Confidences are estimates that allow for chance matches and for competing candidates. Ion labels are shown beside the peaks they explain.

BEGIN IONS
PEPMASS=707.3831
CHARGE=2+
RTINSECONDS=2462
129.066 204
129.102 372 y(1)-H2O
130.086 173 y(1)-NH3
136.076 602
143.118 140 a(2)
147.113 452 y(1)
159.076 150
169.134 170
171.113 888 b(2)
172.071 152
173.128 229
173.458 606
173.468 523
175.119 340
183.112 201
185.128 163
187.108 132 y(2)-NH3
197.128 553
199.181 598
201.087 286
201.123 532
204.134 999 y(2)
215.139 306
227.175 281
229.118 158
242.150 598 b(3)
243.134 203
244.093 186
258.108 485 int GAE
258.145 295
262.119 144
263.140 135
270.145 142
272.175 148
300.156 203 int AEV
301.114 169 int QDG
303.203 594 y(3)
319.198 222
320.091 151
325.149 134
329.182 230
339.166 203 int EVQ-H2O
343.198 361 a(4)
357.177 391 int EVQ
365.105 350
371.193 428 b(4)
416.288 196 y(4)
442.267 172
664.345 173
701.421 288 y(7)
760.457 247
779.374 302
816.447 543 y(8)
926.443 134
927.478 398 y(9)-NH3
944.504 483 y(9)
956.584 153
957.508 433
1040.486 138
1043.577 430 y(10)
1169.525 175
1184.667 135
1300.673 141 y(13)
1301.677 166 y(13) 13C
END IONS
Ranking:
1. IGAEVQDGDILVGK (99%)
Mods: none | Monoisotopic mass: 1412.7511 Da | Error: +0.4 ppm | Matched intensity: 47% | Cleavages seen: 11 of 13 | Order not shown by the fragments: G8-I10
Apparently also in the isolation window: LLGNGPVGATIVTAK [z=2] - 227.18: b(2), 319.20: y(3), 760.46: y(8), 956.58: y(10), 1184.67: y(13)

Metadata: The digestion used trypsin. The instrument in this experiment was Orbitrap Fusion; ions were fragmented by HCD.